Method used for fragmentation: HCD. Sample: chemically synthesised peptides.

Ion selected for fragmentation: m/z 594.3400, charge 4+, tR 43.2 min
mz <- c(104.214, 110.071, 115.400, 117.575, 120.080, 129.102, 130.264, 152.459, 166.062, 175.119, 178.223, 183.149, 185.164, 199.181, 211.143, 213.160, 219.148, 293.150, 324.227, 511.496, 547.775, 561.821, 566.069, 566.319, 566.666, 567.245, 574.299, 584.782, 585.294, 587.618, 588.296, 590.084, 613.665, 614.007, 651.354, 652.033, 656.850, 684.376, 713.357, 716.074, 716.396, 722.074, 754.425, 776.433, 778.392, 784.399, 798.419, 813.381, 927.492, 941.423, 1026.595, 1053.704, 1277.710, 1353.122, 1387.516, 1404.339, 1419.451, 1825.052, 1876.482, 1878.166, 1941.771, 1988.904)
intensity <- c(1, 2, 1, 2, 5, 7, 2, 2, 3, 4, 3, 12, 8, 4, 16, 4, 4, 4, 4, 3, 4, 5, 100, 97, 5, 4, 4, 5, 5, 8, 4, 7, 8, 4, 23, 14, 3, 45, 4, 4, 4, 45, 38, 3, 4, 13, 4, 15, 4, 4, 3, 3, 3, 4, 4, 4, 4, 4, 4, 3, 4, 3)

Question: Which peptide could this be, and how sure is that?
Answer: IPLVLSRPLSSNVATLQHLC[Carbamidomethyl]R (near certain, 99%)

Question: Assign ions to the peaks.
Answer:
immonium H	110.071
y1	175.119
a2	183.149
b2	211.143
y4^2+	293.150
b3	324.227
y20^4+	566.069
y20^4+ M+1	566.319
y4	585.294
parent-NH3^4+	590.084
y16^3+	613.665
y17^3+	651.354
y18^3+	684.376
y5	713.357
y19^3+	722.074
y20^3+	754.425
y14^2+	798.419
y7	927.492